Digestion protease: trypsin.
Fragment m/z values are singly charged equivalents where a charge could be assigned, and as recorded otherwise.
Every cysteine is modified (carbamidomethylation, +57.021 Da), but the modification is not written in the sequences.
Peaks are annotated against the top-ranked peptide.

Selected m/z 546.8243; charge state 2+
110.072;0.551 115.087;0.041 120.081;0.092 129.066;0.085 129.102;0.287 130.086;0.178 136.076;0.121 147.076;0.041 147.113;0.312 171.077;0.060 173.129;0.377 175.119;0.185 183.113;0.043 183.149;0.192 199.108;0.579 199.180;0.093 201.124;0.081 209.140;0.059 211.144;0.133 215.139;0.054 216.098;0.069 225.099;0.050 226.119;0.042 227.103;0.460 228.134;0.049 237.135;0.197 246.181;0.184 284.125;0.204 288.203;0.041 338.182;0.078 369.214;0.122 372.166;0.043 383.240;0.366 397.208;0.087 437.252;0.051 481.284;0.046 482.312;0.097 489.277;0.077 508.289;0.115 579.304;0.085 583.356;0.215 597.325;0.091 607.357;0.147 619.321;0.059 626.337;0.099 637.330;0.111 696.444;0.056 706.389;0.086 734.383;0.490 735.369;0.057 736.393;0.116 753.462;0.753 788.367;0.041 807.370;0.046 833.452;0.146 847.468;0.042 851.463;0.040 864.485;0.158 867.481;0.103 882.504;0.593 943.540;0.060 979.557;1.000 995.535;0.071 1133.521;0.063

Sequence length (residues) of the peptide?
Length: 10 residues.

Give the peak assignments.
ion	m/z
y1 +K	147.113
y2 +V	246.181
y3 +H	383.240
y4 +V	482.312
y5 +T	583.356
y6 +L	696.444
y7 +G	753.462
y8 +E	882.504
y9 +P	979.557
b2 +IP	211.144
b4 +EG	397.208
b8	847.468
y1-H2O	129.102
y1-NH3	130.086
a2	183.149
a4	369.214
int(TV-CO)	173.129
int(TV-H2O)	183.113
int(PE-CO)	199.108
int(TV)	201.124
int(VH-CO)	209.140
int(LT)	215.139
int(PE)	227.103
int(VH)	237.135
int(PEG)	284.125
int(TVH)	338.182
int(TVHV)	437.252
int(PEGLTV)	597.325
H immonium	110.072

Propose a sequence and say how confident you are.
IPEGLTVHVK
Match probability: 99%